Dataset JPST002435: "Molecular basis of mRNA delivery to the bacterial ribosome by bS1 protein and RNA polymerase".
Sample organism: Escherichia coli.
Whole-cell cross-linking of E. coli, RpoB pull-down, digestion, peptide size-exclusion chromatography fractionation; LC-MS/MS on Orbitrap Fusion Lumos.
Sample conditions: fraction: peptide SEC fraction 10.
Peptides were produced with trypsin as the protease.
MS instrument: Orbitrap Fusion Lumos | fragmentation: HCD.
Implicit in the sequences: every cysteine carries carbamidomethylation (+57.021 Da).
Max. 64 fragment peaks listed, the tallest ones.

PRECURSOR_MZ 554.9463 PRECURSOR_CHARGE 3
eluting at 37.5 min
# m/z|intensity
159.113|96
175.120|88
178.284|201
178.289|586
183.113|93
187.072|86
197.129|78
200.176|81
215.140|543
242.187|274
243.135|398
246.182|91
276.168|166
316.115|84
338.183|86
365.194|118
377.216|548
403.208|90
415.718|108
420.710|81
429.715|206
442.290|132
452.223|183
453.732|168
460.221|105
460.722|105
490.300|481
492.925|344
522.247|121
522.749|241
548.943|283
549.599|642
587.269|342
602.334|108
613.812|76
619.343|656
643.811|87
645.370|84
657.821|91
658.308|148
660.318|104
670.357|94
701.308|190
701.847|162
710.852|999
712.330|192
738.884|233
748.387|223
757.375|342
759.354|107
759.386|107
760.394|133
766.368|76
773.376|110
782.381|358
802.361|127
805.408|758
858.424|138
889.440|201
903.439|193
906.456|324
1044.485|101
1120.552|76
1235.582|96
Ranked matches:
#1 VE[Methyl]GKDDVTGEELTTR (0.90)
Mods: methylation on E2
Elemental formula: C68H115N19O29
Theoretical neutral mass: 1661.8108 Da
Backbone bonds with an ion: 13 of 14
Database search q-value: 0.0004
Species: Escherichia coli
Precursor neutral mass: 1661.817 Da
Marked peaks: 175.120 -> y1; 187.072 -> internal GE; 215.140 -> a2; 243.135 -> b2; 276.168 -> y2; 316.115 -> internal GEE; 377.216 -> y3; 403.208 -> y7^2; 420.710 -> b8-H2O^2; 429.715 -> b8^2; 453.732 -> y8^2; 490.300 -> y4; 522.749 -> b10^2; 548.943 -> precursor-H2O^3; 587.269 -> b11^2; 619.343 -> y5; 643.811 -> b12^2; 658.308 -> b6; 701.847 -> y13-H2O^2; 710.852 -> y13^2; 748.387 -> y6; 757.375 -> b7; 773.376 -> y14-H2O^2; 782.381 -> y14^2; 805.408 -> y7; 858.424 -> b8; 906.456 -> y8; 1044.485 -> b10; 1120.552 -> y10; 1235.582 -> y11